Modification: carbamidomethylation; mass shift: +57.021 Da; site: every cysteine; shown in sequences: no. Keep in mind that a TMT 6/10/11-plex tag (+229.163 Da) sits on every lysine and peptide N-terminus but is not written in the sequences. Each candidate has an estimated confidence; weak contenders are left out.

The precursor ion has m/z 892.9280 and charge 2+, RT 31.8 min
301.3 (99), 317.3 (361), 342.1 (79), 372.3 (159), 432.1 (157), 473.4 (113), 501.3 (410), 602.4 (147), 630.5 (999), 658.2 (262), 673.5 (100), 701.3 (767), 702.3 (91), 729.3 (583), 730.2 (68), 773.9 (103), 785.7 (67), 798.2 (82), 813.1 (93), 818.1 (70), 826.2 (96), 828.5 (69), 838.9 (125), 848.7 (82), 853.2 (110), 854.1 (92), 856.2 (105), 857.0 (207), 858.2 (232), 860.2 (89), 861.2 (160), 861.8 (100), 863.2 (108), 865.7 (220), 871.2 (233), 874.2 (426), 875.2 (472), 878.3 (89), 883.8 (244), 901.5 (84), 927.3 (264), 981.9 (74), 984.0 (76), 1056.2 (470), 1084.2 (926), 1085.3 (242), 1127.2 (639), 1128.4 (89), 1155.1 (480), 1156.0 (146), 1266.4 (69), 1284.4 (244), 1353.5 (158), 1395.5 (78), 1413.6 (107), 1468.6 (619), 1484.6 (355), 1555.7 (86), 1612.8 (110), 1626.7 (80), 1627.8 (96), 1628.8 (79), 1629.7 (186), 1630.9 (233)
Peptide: AAEEAPEEAPEDAAR
Assignment confidence: confident
Error: -0.7 ppm
Backbone bonds with an ion: 11 of 14
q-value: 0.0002
Neutral mass: 1783.841 Da
Interpreted peaks:
b1: 301.3
y3: 317.3
b2: 372.3
y4: 432.1
a3: 473.4
b3: 501.3
a4: 602.4
b4: 630.5
y6: 658.2
b5: 701.3
b5 isotope: 702.3
y7: 729.3
y7 isotope: 730.2
b6: 798.2
y8: 858.2
precursor-H2O²⁺: 883.8
b7: 927.3
b8: 1056.2
y10: 1084.2
y10 isotope: 1085.3
b9: 1127.2
b9 isotope: 1128.4
y11: 1155.1
y11 isotope: 1156.0
y12-H2O: 1266.4
y12: 1284.4
b11: 1353.5
y13-H2O: 1395.5
y13: 1413.6
b12: 1468.6
y14: 1484.6

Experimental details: The biological source of the sample is Homo sapiens. Proteins were digested with trypsin. Instrument: Orbitrap Fusion, CID. The fragment scans are low resolution (about ±0.5 m/z).